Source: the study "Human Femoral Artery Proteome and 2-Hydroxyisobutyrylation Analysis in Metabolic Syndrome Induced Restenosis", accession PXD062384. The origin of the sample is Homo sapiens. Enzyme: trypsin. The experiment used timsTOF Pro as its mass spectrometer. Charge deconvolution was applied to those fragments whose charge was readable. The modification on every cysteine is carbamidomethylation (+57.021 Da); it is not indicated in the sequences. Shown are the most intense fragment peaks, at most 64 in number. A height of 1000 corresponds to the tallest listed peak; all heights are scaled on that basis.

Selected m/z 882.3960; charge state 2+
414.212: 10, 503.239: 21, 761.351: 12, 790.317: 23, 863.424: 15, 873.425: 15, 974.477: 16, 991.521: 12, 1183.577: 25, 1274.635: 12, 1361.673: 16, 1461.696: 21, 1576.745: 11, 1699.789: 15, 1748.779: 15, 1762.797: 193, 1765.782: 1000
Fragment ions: {"503.239": "y4", "974.477": "y9", "414.212": "b3 +HIY", "790.317": "b6 +NM(+15.99)D"}
Proposed peptide: HIYNM(+15.99)DPSTSVPCAR
P(correct): 60%
Other possibilities: something unlisted [40%]
Neutral mass: 1762.777 Da